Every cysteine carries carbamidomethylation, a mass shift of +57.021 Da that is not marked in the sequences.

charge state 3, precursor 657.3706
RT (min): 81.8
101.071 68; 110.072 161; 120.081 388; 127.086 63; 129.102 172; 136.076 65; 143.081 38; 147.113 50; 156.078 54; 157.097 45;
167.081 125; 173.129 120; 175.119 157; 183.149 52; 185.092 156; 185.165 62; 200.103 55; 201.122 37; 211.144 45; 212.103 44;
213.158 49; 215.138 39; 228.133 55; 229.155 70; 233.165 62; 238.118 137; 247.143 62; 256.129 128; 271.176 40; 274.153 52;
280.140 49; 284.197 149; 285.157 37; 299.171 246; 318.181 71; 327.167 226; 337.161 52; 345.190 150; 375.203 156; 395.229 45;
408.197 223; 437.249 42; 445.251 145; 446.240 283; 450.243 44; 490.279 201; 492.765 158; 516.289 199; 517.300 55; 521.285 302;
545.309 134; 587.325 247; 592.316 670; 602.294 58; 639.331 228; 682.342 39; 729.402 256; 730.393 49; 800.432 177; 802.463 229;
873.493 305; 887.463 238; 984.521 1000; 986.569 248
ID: (+43.01)-VHGALAPLAIPSAAAAAAAAGR
Estimated confidence: secure
Molecular formula: C86H144N28O25 | Mass error: +2.1 ppm | Cleavages seen: 17 of 21 | Protein: Polypyrimidine tract-binding protein 1 (PTBP1, P26599) | Residues the ladder does not order: A18-G21
Labelled peaks:
101.071 68 [unassigned]; 110.072 161 [immonium H]; 120.081 388 [unassigned]; 127.086 63 [unassigned]; 129.102 172 [unassigned]; 136.076 65 [unassigned]; 143.081 38 [b1]; 147.113 50 [unassigned]; 156.078 54 [unassigned]; 157.097 45 [internal PS-CO];
167.081 125 [internal PS-H2O]; 173.129 120 [unassigned]; 175.119 157 [y1]; 183.149 52 [internal PL-CO]; 185.092 156 [internal PS]; 185.165 62 [unassigned]; 200.103 55 [internal AAG]; 201.122 37 [unassigned]; 211.144 45 [internal PL]; 212.103 44 [unassigned];
213.158 49 [unassigned]; 215.138 39 [unassigned]; 228.133 55 [unassigned]; 229.155 70 [unassigned]; 233.165 62 [unassigned]; 238.118 137 [internal PSA-H2O]; 247.143 62 [unassigned]; 256.129 128 [internal PSA]; 271.176 40 [unassigned]; 274.153 52 [unassigned];
280.140 49 [b2]; 284.197 149 [unassigned]; 285.157 37 [internal AAAA]; 299.171 246 [unassigned]; 318.181 71 [unassigned]; 327.167 226 [internal PSAA]; 337.161 52 [b3]; 345.190 150 [b7++]; 375.203 156 [unassigned]; 395.229 45 [unassigned];
408.197 223 [b4]; 437.249 42 [b9++]; 445.251 145 [y5]; 446.240 283 [unassigned]; 450.243 44 [unassigned]; 490.279 201 [unassigned]; 492.765 158 [y12++]; 516.289 199 [y6]; 517.300 55 [unassigned]; 521.285 302 [b5];
545.309 134 [unassigned]; 587.325 247 [y7]; 592.316 670 [b6]; 602.294 58 [unassigned]; 639.331 228 [unassigned]; 682.342 39 [unassigned]; 729.402 256 [y9]; 730.393 49 [unassigned]; 800.432 177 [y10]; 802.463 229 [b8];
873.493 305 [b9]; 887.463 238 [y11]; 984.521 1000 [y12]; 986.569 248 [b10]

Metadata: Organism(s): Homo sapiens. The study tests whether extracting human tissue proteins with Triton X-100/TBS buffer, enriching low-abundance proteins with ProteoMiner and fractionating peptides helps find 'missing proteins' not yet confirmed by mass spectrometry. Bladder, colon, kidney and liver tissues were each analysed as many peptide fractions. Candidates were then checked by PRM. Tandem mass spectra were obtained by HCD.